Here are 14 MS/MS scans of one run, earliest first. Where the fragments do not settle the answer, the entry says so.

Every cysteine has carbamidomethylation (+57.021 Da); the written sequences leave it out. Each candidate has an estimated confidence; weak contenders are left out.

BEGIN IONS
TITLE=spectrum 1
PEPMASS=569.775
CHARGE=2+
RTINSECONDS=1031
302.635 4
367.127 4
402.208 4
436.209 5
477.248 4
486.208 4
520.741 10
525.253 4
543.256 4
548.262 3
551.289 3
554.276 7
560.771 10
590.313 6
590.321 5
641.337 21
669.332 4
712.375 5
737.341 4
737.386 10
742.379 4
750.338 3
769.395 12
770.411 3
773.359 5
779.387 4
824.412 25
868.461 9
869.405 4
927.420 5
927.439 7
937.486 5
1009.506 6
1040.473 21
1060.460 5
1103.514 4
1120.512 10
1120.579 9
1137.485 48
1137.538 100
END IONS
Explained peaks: 590.313 (y(5)); 737.386 (y(6) +F); 824.412 (y(7) +S); 1009.506 (y(9) +GQ); 560.771 (precursor-H2O^2)
Candidates, best first:
* EGQSFDEAKK: 0.90
Mods: none | Matched intensity: 14%

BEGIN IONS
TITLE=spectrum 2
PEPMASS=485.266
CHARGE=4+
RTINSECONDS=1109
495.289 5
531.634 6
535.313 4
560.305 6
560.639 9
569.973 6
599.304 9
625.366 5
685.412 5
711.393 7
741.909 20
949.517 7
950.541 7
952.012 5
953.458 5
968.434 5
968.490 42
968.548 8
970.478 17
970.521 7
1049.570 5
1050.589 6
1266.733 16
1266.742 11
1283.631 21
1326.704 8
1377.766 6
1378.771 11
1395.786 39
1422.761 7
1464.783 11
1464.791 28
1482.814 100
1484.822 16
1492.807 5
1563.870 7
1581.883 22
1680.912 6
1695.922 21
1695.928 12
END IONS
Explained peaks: 685.412 (y(5)); 1266.742 (y(10)); 1395.786 (y(11) +E); 1482.814 (y(12) +S); 741.909 (y(12)^2); 1581.883 (y(13) +V); 1695.928 (y(14) +N); 1050.589 (y(8)-NH3); 625.366 (y(10)-NH3^2); 1377.766 (y(11)-H2O); 1563.870 (y(13)-H2O)
Candidates, best first:
* ELNVSEAKPREEKPRR: 0.90
Mods: none | Matched intensity: 43%

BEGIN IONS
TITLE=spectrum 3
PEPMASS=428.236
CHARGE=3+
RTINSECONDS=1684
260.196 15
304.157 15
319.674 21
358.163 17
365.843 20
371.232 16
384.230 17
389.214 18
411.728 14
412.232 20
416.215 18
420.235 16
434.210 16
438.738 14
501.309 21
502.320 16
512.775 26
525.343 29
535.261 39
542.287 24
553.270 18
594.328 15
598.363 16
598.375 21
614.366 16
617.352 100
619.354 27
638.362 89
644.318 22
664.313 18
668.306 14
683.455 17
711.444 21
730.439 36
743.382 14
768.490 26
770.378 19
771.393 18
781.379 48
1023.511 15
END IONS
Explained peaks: 260.196 (y(2) +IK); 502.320 (y(4) +LE); 617.352 (y(5) +D); 730.439 (y(6) +I); 553.270 (b(5)); 781.379 (b(7) +ID); 1023.511 (b(9) +LE); 371.232 (y(3)-H2O); 434.210 (b(4)-H2O); 535.261 (b(5)-H2O); 438.738 (b(8)-H2O^2); 358.163 (int DLE); 416.215 (int GKET)
Candidates, best first:
* HGKETIDLEIK: 0.90
Mods: none | Matched intensity: 38%

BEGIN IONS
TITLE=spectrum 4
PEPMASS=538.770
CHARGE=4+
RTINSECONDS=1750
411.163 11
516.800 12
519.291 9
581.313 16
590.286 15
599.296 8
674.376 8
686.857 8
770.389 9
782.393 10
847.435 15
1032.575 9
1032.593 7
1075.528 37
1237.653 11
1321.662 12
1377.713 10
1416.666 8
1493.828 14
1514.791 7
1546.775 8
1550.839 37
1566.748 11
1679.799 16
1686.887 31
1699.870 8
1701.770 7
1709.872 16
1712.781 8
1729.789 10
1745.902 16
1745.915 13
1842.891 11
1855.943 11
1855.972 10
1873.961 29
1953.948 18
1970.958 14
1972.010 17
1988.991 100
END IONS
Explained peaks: 1032.575 (y(8)); 516.800 (y(8)^2); 581.313 (y(9)^2 +E); 1493.828 (y(12) +FGK); 1550.839 (y(13) +G); 1873.961 (y(16) +EGH); 1988.991 (y(17) +D); 1729.789 (b(15)); 1842.891 (b(16) +L); 1855.943 (y(16)-H2O); 1970.958 (y(17)-H2O); 1712.781 (b(15)-NH3)
Candidates, best first:
* YDEGHGFGKEPNRIELYK: 0.90
Mods: none | Matched intensity: 43%

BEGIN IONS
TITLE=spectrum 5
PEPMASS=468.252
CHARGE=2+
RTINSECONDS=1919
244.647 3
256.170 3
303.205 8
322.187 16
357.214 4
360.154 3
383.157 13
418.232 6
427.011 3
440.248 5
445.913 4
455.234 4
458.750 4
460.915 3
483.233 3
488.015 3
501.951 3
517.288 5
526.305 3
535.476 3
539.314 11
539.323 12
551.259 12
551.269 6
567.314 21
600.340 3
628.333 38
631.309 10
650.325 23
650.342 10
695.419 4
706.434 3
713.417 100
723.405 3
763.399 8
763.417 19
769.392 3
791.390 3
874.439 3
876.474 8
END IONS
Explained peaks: 322.187 (y(2) +FR); 551.259 (y(4) +ND); 650.325 (y(5) +V); 763.417 (y(6) +L)
Candidates, best first:
* ATLVNDFR: 0.99
Mods: none | Matched intensity: 18%

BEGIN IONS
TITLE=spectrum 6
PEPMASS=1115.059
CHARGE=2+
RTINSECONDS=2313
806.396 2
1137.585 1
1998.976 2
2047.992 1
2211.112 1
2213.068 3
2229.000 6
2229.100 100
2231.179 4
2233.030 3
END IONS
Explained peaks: 806.396 (y(7)); 1137.585 (y(10) +IFA); 1998.976 (y(17)); 2229.100 (precursor)
Candidates, best first:
* MVNQTNQLYIFASSDKNQK: 0.60

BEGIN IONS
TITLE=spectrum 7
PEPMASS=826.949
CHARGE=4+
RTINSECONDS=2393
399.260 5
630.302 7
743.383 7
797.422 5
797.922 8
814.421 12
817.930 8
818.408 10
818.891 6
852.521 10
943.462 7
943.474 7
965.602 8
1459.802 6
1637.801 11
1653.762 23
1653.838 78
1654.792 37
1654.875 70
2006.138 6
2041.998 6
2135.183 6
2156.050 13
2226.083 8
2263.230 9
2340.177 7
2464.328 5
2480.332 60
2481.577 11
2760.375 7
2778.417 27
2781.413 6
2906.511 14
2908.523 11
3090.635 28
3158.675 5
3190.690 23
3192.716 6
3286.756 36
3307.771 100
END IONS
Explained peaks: 630.302 (y(5)); 743.383 (y(6) +L); 814.421 (y(7) +A); 943.462 (y(8) +E); 2041.998 (y(17)); 2156.050 (y(18) +N); 2340.177 (y(20) +LA); 818.408 (y(21)^3 +I); 2778.417 (y(24) +PDI); 2906.511 (y(25) +K); 3090.635 (y(27) +AL); 399.260 (b(4)); 852.521 (b(8)); 965.602 (b(9) +I); 2006.138 (b(18)); 2135.183 (b(19) +E); 2263.230 (b(20) +Q); 3158.675 (b(28)); 1637.801 (y(14)-H2O); 2760.375 (y(24)-H2O)
Candidates, best first:
* ITALKPDIILANKEENNKEQVEALMQHSK: 0.99
Mods: none | Matched intensity: 29%

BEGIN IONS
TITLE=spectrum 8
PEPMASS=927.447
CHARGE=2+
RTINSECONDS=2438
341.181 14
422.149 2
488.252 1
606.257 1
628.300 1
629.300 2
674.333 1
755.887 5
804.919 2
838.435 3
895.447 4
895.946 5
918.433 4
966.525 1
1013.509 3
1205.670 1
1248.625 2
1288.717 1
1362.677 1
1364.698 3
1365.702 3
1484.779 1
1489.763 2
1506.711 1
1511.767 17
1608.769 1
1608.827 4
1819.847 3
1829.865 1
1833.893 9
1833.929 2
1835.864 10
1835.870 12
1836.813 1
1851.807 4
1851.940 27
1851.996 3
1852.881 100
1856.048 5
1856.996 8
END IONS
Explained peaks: 1248.625 (y(12)); 1362.677 (y(13) +N); 606.257 (b(5)); 895.447 (precursor-CH4SO^2); 918.433 (precursor-H2O^2); 895.946 (precursor-CH4SO^2 iso1)
Candidates, best first:
* ESM[Oxidation]KNGPLAGFEVEAMK: 0.60

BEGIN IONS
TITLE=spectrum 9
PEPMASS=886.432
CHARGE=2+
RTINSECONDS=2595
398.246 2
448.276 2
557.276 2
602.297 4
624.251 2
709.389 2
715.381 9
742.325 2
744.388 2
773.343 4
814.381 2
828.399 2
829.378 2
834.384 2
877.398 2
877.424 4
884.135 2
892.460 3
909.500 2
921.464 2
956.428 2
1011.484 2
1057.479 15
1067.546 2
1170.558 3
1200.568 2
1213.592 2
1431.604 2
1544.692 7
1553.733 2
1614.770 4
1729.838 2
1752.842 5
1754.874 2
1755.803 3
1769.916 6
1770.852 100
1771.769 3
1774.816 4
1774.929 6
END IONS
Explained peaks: 448.276 (y(4)); 709.389 (y(6) +NF); 909.500 (y(8) +SL); 1213.592 (y(11) +SGC); 1544.692 (y(14) +GNC); 829.378 (y(15)^2 +L); 398.246 (b(4)); 877.424 (precursor-NH3^2); 1770.852 (precursor)
Candidates, best first:
* LLGNCSGCSLNFSTLK isolated at M+1: 0.85
Mods: only the fixed ones | Matched intensity: 55%

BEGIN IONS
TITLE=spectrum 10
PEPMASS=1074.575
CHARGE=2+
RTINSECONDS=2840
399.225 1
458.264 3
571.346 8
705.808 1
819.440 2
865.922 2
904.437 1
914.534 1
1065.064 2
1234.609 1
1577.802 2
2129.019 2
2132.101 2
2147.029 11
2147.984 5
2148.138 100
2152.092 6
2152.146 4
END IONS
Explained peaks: 819.440 (y(7)); 1234.609 (y(11)); 1577.802 (y(14) +PFV); 458.264 (b(4)); 571.346 (b(5) +I); 914.534 (b(8) +PFV); 2148.138 (precursor)
Candidates, best first:
* LTDKIPFVNTEAPSNLNFK: 0.60

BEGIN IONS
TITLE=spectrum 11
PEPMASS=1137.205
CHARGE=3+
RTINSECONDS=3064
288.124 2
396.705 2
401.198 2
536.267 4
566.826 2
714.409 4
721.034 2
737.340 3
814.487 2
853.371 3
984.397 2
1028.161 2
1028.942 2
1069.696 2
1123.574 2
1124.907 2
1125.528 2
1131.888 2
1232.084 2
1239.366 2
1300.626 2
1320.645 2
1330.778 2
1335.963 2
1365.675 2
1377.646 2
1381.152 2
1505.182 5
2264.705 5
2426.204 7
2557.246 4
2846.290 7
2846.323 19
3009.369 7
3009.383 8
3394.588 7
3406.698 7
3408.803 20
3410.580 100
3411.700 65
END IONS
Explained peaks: 714.409 (y(6)); 566.826 (y(10)^2); 2426.204 (y(21)); 2557.246 (y(22) +M); 2846.323 (y(25) +SSD); 3009.383 (y(26) +Y); 1505.182 (y(26)^2); 288.124 (b(3) +EGT); 401.198 (b(4) +L); 853.371 (b(8)); 984.397 (b(9) +M)
Candidates, best first:
* EGTLYSSDMPYLDQDGDQYVGYVVPDNLKK: 0.60

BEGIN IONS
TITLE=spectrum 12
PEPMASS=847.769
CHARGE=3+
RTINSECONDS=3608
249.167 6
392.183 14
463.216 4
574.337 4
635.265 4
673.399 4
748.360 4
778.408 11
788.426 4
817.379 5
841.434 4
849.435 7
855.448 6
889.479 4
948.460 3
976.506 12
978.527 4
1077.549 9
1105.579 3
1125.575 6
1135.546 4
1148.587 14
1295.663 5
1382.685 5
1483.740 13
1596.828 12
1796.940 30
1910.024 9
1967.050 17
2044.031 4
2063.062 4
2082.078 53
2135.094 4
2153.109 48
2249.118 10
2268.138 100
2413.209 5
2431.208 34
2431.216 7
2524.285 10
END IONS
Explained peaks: 778.408 (y(6)); 978.527 (y(8) +SL); 1796.940 (y(14)); 841.434 (b(8)-NH3); 817.379 (b(14)-NH3^2)
Candidates, best first:
* TDASIKEIWDYIQSLPQYKDK: 0.60
Looks chimeric with: IYDANGLSLLTSFATSTDVAEAKR [z=3] - 392.183 (b(3)); 463.216 (b(4)); 673.399 (y(6)); 788.426 (y(7)); 889.479 (y(8)); 976.506 (y(9)); 1077.549 (y(10)); 1148.587 (y(11)); 1295.663 (y(12)); 1382.685 (y(13)); 1483.740 (y(14)); 1596.828 (y(15)); 1910.024 (y(18)); 1967.050 (y(19))

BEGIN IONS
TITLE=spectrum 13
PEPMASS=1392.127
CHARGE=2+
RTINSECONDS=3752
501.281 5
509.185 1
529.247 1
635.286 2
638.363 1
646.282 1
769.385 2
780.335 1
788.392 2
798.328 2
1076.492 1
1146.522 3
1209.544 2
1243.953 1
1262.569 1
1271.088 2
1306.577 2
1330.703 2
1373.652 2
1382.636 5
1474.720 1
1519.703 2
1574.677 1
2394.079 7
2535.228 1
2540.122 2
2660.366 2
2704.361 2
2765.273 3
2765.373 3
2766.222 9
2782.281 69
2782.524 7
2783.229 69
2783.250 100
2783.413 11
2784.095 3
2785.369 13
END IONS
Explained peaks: 638.363 (y(5)); 769.385 (y(6) +M); 1209.544 (y(9) +NYY); 2540.122 (y(20)); 635.286 (b(5)); 1574.677 (b(13)); 780.335 (b(6)-H2O); 2783.229 (precursor)
Candidates, best first:
* QDFPFYGFTDEQVNYYMTNIYK: 0.60

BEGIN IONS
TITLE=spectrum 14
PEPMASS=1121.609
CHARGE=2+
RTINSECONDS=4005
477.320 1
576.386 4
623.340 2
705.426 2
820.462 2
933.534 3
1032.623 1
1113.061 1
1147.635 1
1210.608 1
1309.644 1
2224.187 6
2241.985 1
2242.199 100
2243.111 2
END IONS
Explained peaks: 623.340 (y(5)); 1210.608 (y(11)); 1309.644 (y(12) +V); 477.320 (b(4)); 576.386 (b(5) +V); 705.426 (b(6) +E); 820.462 (b(7) +D); 933.534 (b(8) +I); 1032.623 (b(9) +V); 1147.635 (b(10) +D); 2242.199 (precursor)
Candidates, best first:
* HIILVEDIVDTGNTVESLFK: 0.90
Mods: none | Matched intensity: 92%

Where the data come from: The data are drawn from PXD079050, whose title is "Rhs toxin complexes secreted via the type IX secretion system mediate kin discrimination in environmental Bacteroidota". The sample was obtained from Chryseobacterium nematophagum. Sample details: material: culture supernatant (secreted proteins); time: overnight culture; extract: TCA precipitation. Digested with trypsin. Note that the instrument was timsTOF HT.